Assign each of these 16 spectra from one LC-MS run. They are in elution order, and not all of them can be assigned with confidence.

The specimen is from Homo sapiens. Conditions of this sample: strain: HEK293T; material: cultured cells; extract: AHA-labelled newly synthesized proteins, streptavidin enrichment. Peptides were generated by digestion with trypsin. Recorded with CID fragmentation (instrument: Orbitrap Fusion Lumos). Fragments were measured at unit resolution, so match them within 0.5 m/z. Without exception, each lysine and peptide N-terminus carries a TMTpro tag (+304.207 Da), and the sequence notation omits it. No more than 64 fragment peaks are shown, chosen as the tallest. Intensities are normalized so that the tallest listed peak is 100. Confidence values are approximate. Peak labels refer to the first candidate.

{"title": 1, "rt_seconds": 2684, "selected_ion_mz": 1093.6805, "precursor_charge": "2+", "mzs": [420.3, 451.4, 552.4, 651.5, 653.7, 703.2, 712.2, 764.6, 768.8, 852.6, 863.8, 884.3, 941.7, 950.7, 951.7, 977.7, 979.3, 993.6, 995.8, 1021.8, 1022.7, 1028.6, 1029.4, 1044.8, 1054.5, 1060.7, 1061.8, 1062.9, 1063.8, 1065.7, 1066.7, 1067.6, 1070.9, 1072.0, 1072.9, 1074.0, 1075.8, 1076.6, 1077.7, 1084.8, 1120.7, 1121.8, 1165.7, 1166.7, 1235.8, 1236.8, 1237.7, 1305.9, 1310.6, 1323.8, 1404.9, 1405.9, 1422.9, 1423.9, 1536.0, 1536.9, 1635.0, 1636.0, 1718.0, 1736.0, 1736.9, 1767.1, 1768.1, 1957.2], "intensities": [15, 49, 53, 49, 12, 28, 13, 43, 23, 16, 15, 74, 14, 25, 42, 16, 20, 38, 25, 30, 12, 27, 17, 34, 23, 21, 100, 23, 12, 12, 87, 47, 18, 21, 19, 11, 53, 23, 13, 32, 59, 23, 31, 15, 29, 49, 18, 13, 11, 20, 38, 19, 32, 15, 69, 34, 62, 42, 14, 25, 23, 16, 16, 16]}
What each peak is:
* 420.3 = b1+
* 451.4 = y1+
* 552.4 = y2+
* 651.5 = y3+
* 712.2 = b8++
* 764.6 = y4+
* 852.6 = b2+
* 863.8 = y5+
* 884.3 = y11++
* 950.7 = y6+
* 951.7 = b3+
* 1021.8 = y7+
* 1022.7 = y7+ isotope
* 1066.7 = b4+
* 1067.6 = b4+ isotope
* 1084.8 = precursor-H2O++
* 1120.7 = y8+
* 1121.8 = y8+ isotope
* 1165.7 = b5+
* 1166.7 = b5+ isotope
* 1235.8 = y9+
* 1236.8 = b6+
* 1237.7 = b6+ isotope
* 1305.9 = b7-H2O+
* 1323.8 = b7+
* 1404.9 = b8-H2O+
* 1405.9 = b8-H2O+ isotope
* 1422.9 = b8+
* 1423.9 = b8+ isotope
* 1536.0 = b9+
* 1536.9 = b9+ isotope
* 1635.0 = b10+
* 1636.0 = b10+ isotope
* 1718.0 = b11-H2O+
* 1736.0 = b11+
* 1736.9 = b11+ isotope
* 1767.1 = y11+
* 1768.1 = y11+ isotope
What it could be:
1. DKVDVASVIVTK [0.99]

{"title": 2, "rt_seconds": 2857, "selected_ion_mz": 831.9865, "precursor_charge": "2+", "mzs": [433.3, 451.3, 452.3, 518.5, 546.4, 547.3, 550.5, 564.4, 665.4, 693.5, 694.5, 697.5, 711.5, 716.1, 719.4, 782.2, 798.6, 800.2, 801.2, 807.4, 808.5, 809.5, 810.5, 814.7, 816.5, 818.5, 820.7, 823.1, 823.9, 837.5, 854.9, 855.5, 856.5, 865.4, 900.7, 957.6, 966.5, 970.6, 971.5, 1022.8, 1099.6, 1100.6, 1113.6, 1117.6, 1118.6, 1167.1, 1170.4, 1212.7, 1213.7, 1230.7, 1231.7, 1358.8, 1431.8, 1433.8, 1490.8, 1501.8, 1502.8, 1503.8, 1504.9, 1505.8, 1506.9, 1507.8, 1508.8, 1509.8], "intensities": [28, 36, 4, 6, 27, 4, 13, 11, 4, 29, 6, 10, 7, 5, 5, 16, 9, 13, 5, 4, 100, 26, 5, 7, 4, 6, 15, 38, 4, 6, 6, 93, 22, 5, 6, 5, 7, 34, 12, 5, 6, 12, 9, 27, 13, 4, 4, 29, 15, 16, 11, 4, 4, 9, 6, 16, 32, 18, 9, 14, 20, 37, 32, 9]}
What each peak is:
* 433.3 = b1+
* 451.3 = y1+
* 452.3 = y1+ isotope
* 546.4 = b2-H2O+
* 550.5 = y2+ or y6++
* 564.4 = b2+
* 693.5 = b3-H2O+
* 711.5 = b3+
* 810.5 = b4+
* 823.1 = precursor-H2O++
* 957.6 = b5+
* 1099.6 = y6+
* 1113.6 = b6+
* 1212.7 = b7+
* 1230.7 = y7+
* 1231.7 = y7+ isotope
What it could be:
1. QMFVM[+15.9949]RVK [0.99]

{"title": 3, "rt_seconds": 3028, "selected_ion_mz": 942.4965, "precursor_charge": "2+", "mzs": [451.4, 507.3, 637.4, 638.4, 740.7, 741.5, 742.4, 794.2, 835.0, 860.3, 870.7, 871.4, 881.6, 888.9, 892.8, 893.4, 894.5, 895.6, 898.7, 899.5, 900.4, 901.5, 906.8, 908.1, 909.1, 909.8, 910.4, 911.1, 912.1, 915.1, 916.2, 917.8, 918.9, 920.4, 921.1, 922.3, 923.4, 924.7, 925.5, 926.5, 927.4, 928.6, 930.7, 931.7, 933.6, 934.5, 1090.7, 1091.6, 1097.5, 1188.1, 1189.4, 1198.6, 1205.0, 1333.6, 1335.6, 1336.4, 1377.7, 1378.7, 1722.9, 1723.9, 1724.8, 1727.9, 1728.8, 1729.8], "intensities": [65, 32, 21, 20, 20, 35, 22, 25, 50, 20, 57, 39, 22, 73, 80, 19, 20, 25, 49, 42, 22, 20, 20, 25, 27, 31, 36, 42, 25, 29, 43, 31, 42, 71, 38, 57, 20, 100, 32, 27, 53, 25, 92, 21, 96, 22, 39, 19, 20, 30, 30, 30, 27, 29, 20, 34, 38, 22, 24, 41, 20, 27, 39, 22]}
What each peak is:
* 507.3 = b2+
* 794.2 = b5+
* 933.6 = precursor-H2O++
* 1090.7 = y10+
* 1091.6 = y10+ isotope
* 1097.5 = b8+
* 1198.6 = b9+
* 1377.7 = y13+
What it could be:
1. SDMGVGVFTPTIEAR [0.90]

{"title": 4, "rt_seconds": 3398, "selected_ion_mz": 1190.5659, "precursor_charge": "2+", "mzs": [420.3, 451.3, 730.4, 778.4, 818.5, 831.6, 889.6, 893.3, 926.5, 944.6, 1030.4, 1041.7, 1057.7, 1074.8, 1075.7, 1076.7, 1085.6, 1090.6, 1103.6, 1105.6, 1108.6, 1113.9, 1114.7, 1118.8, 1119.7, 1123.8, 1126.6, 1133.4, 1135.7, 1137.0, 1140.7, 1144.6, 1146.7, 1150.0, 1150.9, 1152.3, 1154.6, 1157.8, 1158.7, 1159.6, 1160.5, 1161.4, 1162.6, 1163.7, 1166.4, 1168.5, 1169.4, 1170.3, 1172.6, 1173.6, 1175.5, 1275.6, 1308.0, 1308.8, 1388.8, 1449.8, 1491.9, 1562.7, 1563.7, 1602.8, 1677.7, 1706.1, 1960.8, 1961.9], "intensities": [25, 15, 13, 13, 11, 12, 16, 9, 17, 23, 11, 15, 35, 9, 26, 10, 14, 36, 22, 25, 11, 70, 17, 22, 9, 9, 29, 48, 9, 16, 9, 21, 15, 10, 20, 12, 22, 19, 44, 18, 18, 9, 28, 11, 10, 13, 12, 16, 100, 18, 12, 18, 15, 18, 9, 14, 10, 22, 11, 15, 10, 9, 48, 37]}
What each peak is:
* 420.3 = b1+
* 778.4 = y6+
* 818.5 = b5+
* 893.3 = y7+
* 1160.5 = b8+
* 1161.4 = b8+ isotope
* 1275.6 = b9+
* 1388.8 = b10+
* 1562.7 = y13+
* 1563.7 = y13+ isotope
* 1602.8 = b12+
* 1677.7 = y14+
* 1960.8 = y17+
* 1961.9 = y17+ isotope
What it could be:
1. DPSVDITQDLVDESEEER [0.90]

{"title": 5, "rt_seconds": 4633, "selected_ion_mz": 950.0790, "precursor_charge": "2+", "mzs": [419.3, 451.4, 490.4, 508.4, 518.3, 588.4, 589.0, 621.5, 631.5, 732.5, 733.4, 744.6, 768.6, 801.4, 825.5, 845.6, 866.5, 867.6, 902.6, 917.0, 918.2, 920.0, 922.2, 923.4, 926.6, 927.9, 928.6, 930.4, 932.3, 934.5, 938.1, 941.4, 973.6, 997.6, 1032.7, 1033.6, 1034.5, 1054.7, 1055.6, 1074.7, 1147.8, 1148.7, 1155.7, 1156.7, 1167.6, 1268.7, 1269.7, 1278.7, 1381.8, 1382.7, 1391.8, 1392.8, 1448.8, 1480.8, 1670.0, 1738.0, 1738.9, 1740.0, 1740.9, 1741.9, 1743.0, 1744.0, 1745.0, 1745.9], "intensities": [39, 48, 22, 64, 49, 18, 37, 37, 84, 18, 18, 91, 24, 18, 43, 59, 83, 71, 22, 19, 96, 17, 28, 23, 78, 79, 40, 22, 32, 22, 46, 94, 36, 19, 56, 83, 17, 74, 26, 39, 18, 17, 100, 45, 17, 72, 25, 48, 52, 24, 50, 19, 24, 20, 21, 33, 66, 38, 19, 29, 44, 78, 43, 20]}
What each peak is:
* 419.3 = b1+
* 451.4 = y1+
* 508.4 = y2+
* 518.3 = b2+
* 621.5 = y3+
* 631.5 = b3+
* 744.6 = b4+
* 768.6 = y4+
* 825.5 = y5+
* 845.6 = b5+
* 902.6 = b6+
* 926.6 = y6+
* 941.4 = precursor-H2O++
* 973.6 = b7+
* 997.6 = y7+
* 1054.7 = y8+
* 1055.6 = y8+ isotope
* 1074.7 = b8+
* 1155.7 = y9+
* 1156.7 = y9+ isotope
* 1268.7 = y10+
* 1269.7 = y10+ isotope
* 1278.7 = b10+
* 1381.8 = y11+
* 1382.7 = y11+ isotope
* 1391.8 = b11+
* 1392.8 = b11+ isotope
* 1448.8 = b12+
* 1480.8 = y12+
What it could be:
1. NVLLTGATGFLGK [0.99]

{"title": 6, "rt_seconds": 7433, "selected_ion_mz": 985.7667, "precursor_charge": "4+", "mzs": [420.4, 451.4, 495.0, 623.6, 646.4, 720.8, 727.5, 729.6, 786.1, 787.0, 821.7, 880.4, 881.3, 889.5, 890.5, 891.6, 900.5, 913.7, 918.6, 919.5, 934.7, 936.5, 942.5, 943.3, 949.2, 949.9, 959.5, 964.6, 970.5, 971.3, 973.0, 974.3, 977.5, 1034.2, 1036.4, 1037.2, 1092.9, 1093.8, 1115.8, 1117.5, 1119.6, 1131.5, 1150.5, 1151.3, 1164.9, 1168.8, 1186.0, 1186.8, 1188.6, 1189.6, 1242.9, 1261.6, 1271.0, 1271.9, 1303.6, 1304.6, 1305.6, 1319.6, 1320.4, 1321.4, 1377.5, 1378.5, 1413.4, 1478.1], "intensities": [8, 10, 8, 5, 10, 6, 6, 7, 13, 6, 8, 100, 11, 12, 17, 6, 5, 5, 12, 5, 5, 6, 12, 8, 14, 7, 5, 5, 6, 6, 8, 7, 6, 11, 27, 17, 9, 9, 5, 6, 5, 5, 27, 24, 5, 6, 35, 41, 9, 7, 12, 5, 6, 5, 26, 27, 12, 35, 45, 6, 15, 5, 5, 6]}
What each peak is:
* 420.4 = b1+
* 451.4 = y1+
* 623.6 = y8++
* 646.4 = b3+
* 786.1 = b13++
* 889.5 = b6+
* 918.6 = y22+++
* 970.5 = b7-H2O+
* 1036.4 = y15++
* 1092.9 = y16++
* 1117.5 = b8+
* 1150.5 = y17++
* 1186.0 = y18++
* 1188.6 = b9+
* 1189.6 = b9+ isotope
* 1271.0 = y20++
* 1303.6 = b10+
* 1319.6 = y21++
What it could be:
1. DPEAGDVEADPGLADLPQQLLFVHQGETELK [0.90]

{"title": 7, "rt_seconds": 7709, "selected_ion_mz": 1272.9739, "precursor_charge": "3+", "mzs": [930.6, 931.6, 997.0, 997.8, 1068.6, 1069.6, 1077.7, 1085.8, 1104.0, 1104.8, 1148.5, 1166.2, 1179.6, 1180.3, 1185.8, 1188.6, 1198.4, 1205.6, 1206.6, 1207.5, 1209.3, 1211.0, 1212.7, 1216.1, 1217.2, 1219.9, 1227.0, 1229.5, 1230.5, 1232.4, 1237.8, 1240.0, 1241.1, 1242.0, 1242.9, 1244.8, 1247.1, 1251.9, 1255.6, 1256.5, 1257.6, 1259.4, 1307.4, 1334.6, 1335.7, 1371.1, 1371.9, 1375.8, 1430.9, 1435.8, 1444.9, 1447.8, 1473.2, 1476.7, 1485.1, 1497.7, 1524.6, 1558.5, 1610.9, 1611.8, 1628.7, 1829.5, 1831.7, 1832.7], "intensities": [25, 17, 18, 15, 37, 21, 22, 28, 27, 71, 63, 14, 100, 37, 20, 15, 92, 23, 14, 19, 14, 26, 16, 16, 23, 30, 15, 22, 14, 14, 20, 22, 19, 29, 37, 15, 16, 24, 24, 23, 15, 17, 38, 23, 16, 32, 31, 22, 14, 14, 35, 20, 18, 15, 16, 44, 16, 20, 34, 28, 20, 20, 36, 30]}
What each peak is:
* 930.6 = y6+
* 931.6 = y6+ isotope
* 997.0 = b16++
* 1068.6 = b6+
* 1069.6 = b6+ isotope
* 1077.7 = y7+
* 1085.8 = y27+++
* 1104.0 = b18++
* 1185.8 = b19++
* 1205.6 = y8+
* 1206.6 = y8+ isotope
* 1227.0 = y20++
* 1242.0 = b20++
* 1334.6 = y9+
* 1335.7 = y9+ isotope
* 1371.1 = b22++
* 1447.8 = y10+
* 1473.2 = b24++
* 1610.9 = y11+
* 1611.8 = y11+ isotope
What it could be:
1. EESFRDPAEVLGTGAEVDYLEQFGTSSFK [0.90]

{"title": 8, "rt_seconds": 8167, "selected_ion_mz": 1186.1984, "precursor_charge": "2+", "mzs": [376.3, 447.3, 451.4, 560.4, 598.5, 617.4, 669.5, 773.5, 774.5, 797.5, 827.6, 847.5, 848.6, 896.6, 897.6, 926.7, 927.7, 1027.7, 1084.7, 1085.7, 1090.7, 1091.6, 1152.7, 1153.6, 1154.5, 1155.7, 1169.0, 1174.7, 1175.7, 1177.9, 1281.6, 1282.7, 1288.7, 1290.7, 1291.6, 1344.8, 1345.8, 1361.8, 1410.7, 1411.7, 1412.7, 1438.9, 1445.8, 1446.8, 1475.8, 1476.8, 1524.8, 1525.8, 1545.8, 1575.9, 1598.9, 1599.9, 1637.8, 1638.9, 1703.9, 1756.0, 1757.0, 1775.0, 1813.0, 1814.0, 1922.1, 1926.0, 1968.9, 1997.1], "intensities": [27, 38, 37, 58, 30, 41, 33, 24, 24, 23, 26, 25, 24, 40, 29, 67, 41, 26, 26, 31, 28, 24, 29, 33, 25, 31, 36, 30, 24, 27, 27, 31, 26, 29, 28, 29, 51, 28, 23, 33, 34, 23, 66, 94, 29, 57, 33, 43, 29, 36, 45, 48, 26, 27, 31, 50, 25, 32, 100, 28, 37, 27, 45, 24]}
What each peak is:
* 376.3 = b1+
* 447.3 = b2+
* 451.4 = y1+
* 560.4 = b3+
* 598.5 = y2+
* 617.4 = b4+
* 669.5 = y3+
* 797.5 = y4+
* 827.6 = b6+
* 896.6 = y5+
* 897.6 = y5+ isotope
* 926.7 = b7+
* 927.7 = b7+ isotope
* 1027.7 = b8+
* 1084.7 = b9+
* 1174.7 = y7+
* 1175.7 = y7+ isotope
* 1344.8 = y9+
* 1445.8 = y10+
* 1475.8 = b12+
What it could be:
1. AALGPLVTGLYDVQAFK [0.99]

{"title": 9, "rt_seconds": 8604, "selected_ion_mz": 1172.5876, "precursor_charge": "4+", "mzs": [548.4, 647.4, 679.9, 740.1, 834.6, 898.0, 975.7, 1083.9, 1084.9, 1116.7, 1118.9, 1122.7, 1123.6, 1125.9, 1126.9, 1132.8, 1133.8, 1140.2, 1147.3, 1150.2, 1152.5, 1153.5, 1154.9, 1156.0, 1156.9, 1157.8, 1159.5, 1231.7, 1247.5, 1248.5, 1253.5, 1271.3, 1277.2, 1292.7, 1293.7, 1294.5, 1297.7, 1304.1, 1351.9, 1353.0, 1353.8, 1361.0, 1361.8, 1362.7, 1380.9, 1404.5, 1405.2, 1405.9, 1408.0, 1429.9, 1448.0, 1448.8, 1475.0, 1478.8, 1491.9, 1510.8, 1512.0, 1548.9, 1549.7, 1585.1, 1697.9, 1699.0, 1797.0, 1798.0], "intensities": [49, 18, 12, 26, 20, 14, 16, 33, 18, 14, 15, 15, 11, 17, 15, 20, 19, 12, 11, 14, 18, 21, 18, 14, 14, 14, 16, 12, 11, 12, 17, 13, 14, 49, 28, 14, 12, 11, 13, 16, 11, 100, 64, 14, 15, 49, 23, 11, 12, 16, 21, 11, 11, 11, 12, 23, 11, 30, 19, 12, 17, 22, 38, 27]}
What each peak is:
* 1083.9 = y19++
* 1122.7 = b7+
* 1123.6 = b7+ isotope
* 1247.5 = y22++
* 1292.7 = b9+
* 1293.7 = b9+ isotope
* 1361.0 = y24++
* 1404.5 = y25++
* 1448.0 = y26++ or b23++
* 1478.8 = b10+
* 1548.9 = y28++
* 1585.1 = b25++
What it could be:
1. VQADEQFGIWLDSSSPEQTVPYLWSEETPATPIGQAIHR [0.90]

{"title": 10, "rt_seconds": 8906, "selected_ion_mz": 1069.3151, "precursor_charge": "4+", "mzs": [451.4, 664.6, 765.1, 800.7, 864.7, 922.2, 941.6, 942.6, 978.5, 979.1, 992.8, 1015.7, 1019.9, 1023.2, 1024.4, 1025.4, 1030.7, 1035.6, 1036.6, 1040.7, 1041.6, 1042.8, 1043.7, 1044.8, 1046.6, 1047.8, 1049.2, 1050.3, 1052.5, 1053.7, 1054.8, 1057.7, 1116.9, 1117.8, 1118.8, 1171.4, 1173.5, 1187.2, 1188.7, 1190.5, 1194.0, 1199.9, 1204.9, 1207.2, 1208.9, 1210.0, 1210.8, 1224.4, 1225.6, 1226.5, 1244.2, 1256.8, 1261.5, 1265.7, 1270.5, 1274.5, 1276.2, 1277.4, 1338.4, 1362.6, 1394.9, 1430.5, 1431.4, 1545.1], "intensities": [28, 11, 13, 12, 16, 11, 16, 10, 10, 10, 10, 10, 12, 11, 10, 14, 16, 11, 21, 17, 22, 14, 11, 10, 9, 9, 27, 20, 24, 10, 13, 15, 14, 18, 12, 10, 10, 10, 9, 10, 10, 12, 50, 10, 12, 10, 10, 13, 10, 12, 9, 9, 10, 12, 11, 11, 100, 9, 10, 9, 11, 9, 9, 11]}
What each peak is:
* 451.4 = y1+
* 664.6 = y3+
* 765.1 = b8++
* 800.7 = b9++ or y11++
* 864.7 = b10++
* 941.6 = y5+
* 942.6 = y5+ isotope
* 1035.6 = b13++
* 1040.7 = y6+
* 1274.5 = y19++
* 1338.4 = y20++ or b18++
* 1394.9 = b19++
* 1430.5 = y22++ or b20++
What it could be:
1. KSEM[+15.9949]ESVLAQLDNYGQQELADLFVNYNVK [0.99]

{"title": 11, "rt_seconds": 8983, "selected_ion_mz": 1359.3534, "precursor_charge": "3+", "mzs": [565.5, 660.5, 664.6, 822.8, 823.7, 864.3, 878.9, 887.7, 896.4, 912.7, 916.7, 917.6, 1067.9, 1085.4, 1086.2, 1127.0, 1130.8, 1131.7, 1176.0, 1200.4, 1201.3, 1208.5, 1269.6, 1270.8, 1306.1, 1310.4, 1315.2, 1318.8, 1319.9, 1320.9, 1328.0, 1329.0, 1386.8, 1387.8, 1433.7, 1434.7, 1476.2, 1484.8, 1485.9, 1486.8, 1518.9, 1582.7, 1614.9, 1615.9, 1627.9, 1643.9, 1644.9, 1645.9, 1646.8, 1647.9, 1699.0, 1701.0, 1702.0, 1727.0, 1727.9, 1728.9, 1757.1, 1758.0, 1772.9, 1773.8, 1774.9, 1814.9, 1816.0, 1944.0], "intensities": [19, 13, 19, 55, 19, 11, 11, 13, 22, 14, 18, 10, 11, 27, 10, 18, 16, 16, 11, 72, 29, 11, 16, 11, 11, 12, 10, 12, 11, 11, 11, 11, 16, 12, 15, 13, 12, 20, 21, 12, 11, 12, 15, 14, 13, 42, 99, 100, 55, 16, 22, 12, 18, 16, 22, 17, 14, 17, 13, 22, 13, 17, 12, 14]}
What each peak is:
* 565.5 = y2+
* 660.5 = b3+
* 664.6 = y3+
* 822.8 = y11++
* 912.7 = y5+
* 916.7 = b5+
* 917.6 = b5+ isotope
* 1067.9 = y15++
* 1176.0 = y17++
* 1269.6 = y8+
* 1484.8 = b10+
* 1485.9 = b10+ isotope
* 1582.7 = b24++
* 1627.9 = y11-NH3+
* 1644.9 = y11+
* 1645.9 = y11+ isotope
* 1699.0 = a12+
* 1727.0 = b12+
* 1772.9 = y12+
What it could be:
1. EIIQQGPDWLELSEMTEQPDYDLETFVNK [0.90]

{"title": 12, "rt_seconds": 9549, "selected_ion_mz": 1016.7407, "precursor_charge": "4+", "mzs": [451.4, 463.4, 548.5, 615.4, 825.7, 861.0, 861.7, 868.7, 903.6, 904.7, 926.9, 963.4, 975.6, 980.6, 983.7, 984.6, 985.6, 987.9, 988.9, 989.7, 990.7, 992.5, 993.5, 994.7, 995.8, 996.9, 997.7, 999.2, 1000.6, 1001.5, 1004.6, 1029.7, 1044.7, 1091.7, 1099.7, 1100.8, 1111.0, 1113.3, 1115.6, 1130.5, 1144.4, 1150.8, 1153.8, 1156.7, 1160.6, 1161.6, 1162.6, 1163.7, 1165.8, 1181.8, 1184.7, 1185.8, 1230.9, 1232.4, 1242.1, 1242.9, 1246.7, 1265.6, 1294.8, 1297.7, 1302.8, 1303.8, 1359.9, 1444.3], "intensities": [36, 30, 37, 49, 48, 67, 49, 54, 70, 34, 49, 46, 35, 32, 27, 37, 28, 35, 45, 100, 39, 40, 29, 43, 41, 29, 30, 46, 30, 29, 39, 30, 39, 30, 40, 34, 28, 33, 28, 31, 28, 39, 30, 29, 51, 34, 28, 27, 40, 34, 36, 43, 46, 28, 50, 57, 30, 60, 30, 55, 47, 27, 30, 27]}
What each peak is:
* 463.4 = b2+
* 615.4 = y5+
* 903.6 = b6+
* 904.7 = b6+ isotope
* 980.6 = y16++
* 1000.6 = b7+
* 1029.7 = y8+
* 1044.7 = y17++
* 1099.7 = b8+
* 1100.8 = b8+ isotope
* 1160.6 = y9+
* 1161.6 = y9+ isotope
* 1181.8 = b18++
* 1230.9 = y20++
* 1246.7 = b9+
* 1294.8 = y21++
* 1359.9 = b21++
What it could be:
1. GTPPDMPVFTEQMQIQQEQLDSVMDWLTNQPR [0.90]

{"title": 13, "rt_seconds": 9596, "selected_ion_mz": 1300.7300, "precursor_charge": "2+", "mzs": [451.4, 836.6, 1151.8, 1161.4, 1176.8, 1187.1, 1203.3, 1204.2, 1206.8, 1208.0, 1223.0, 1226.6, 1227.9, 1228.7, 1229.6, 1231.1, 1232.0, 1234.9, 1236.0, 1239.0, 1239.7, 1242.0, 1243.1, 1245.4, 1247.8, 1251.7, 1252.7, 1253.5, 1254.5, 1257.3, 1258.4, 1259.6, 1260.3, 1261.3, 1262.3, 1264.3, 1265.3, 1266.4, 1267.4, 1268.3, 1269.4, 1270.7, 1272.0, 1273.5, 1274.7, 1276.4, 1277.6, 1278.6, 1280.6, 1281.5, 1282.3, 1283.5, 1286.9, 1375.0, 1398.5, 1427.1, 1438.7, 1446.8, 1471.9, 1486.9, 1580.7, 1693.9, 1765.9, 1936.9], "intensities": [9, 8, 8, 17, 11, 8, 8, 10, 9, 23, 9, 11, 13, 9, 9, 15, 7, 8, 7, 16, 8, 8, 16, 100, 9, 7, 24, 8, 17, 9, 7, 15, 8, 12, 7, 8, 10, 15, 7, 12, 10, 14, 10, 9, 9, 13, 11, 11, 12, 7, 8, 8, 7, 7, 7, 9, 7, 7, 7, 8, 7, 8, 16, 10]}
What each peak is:
* 451.4 = y1+
* 836.6 = b5+
* 1151.8 = y7-NH3+
* 1286.9 = b9-H2O+
What it could be:
1. SISPFPELEQFLQDTIK [0.60]
2. something else [0.40]

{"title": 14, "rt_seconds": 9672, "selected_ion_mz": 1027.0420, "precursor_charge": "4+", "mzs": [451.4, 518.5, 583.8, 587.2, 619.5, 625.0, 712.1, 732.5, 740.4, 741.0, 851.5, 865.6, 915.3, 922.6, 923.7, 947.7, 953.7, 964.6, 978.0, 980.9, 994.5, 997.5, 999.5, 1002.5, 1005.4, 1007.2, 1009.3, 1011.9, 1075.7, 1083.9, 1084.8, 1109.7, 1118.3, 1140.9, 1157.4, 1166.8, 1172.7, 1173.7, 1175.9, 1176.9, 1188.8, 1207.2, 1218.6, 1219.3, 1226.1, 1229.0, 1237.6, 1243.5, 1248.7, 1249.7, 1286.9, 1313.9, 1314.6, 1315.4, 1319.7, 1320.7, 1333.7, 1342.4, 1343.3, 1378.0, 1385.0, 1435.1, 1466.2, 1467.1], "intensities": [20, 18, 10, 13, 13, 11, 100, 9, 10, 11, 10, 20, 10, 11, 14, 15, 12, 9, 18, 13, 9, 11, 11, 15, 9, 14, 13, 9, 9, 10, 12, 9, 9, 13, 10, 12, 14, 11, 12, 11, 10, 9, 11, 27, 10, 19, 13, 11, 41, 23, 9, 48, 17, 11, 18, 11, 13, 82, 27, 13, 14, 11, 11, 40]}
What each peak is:
* 451.4 = y1+
* 625.0 = y8++
* 712.1 = b12++
* 851.5 = b6+
* 922.6 = y5+
* 964.6 = b7+
* 1157.4 = y18++
* 1166.8 = b9+
* 1237.6 = b10+ or b22++
* 1248.7 = y8+
* 1249.7 = y8+ isotope
* 1286.9 = b23++
* 1313.9 = y21++
* 1319.7 = y9+
* 1320.7 = y9+ isotope
* 1342.4 = y22++
* 1378.0 = y23++
* 1435.1 = y24++
What it could be:
1. FTGAGILAMANAGPDTNGSQFFVTLAPTQWLDGK [0.90]

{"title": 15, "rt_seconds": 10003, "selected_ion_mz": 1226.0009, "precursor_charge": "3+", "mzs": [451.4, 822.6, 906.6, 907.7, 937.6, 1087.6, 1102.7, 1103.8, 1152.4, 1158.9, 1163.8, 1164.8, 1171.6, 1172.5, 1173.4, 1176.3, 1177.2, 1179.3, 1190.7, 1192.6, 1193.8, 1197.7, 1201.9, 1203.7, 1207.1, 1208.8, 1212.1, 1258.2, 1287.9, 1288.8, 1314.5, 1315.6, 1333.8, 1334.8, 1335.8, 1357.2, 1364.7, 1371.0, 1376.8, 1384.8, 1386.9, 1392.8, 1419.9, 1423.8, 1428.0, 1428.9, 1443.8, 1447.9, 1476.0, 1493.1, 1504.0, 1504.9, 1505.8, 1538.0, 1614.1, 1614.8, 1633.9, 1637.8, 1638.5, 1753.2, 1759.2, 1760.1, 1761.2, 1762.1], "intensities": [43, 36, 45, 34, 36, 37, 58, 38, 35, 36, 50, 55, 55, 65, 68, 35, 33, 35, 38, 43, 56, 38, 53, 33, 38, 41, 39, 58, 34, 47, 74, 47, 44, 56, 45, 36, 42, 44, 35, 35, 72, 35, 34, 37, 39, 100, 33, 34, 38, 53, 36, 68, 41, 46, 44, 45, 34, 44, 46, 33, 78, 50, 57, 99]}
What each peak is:
* 451.4 = y1+
* 822.6 = y4+
* 906.6 = b6+
* 937.6 = y5+
* 1102.7 = b8+
* 1103.8 = b8+ isotope
* 1163.8 = y7+
* 1172.5 = b19++
* 1287.9 = y20++
* 1333.8 = y9+
* 1428.0 = b24++
* 1504.0 = y11+
What it could be:
1. VSLTSNPVSWVNNFGHEGLGLLLDELEK [0.90]

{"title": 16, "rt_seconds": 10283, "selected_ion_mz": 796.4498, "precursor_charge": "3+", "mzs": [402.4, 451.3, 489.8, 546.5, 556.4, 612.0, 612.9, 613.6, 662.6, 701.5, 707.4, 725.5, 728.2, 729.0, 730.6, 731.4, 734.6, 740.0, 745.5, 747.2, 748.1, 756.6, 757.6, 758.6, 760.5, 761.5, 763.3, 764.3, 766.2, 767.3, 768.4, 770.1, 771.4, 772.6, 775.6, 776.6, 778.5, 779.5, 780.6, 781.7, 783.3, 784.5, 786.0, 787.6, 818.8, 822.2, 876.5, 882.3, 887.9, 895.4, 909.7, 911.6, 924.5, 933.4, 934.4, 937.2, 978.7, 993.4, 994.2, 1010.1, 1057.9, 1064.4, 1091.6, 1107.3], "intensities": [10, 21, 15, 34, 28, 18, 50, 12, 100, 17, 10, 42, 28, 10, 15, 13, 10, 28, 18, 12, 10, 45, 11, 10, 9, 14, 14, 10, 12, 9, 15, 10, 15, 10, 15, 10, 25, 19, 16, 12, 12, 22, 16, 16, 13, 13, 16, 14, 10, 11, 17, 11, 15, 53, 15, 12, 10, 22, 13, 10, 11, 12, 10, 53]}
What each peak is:
* 402.4 = y3+
* 612.9 = b9++
* 662.6 = b10++
* 701.5 = b4+
* 728.2 = b11++
* 745.5 = y6+
* 756.6 = b12++
* 822.2 = b13++
* 876.5 = y7+
* 933.4 = y8+
* 934.4 = y8+ isotope
* 937.2 = b15++
* 1057.9 = b17++
* 1064.4 = y9+
* 1107.3 = b18++
What it could be:
1. LGILPALEIVMGMDDLQVR [0.90]